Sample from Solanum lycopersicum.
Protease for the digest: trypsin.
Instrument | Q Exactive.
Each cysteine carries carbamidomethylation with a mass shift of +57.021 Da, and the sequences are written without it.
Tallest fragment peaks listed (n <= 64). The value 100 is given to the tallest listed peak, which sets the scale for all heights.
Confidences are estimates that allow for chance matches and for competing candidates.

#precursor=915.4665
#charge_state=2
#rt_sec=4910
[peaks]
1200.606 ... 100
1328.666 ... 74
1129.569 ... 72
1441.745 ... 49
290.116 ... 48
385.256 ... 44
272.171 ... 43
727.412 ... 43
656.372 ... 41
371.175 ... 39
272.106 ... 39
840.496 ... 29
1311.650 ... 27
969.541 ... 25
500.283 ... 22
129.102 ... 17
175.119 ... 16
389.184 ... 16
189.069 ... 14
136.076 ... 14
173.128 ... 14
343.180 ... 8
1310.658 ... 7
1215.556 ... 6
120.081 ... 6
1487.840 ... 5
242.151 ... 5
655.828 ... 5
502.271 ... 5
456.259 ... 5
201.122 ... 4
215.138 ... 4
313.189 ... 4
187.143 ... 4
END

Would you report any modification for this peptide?
Modifications to report: none.

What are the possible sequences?
GMTVLQACEIAGVDIPR [99%]

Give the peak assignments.
175.12 = y1, 272.17 = y2, 385.26 = y3, 500.28 = y4, 656.37 = y6, 727.41 = y7, 840.50 = y8, 969.54 = y9, 1129.57 = y10, 1200.61 = y11, 1328.67 = y12, 1441.75 = y13, 189.07 = b2, 290.12 = b3, 389.18 = b4, 502.27 = b5, 1310.66 = y12-H2O, 1311.65 = y12-NH3, 655.83 = y12-H2O++, 272.11 = b3-H2O, 371.18 = b4-H2O, 173.13 = int(TV-CO), 201.12 = int(TV), 242.15 = int(LQ), 313.19 = int(LQA)

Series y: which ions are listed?
y1, y2, y3, y4, y6, y7, y8, y9, y10, y11, y12 and y13.

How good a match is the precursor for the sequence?
theoretical_mz=915.4660; error=+0.5 ppm.